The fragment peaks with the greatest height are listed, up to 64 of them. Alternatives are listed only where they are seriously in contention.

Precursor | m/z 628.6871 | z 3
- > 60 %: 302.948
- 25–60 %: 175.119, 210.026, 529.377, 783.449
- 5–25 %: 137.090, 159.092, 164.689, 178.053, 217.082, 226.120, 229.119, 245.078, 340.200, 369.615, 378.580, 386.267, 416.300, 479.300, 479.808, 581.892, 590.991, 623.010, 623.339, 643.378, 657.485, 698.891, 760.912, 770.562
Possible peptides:
1) LDNKQNVDWNKLIKR [99%]
Precursor error: +0.9 ppm; Bond coverage: 9 of 14; Organism: Homo sapiens
Fragment annotation:
* 159.09 = Imm-W
* 175.12 = y1
* 229.12 = b2
* 386.27 = y6++
* 416.30 = y3
* 479.30 = y7++
* 529.38 = y4
* 590.99 = y14+++
* 623.01 = prec-NH3+++
* 623.34 = prec-NH3+++ iso1
* 643.38 = y10++
* 657.49 = y5
* 698.89 = y11-NH3++

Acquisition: This sample is of Homo sapiens origin. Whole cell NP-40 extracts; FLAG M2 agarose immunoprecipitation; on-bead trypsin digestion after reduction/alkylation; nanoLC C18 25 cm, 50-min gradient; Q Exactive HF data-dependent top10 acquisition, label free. Recorded for this sample: strain: HEK293; material: cells; extract: FLAG immunoprecipitation. Proteolysis: trypsin. MS instrument: Q Exactive HF | fragmentation: HCD.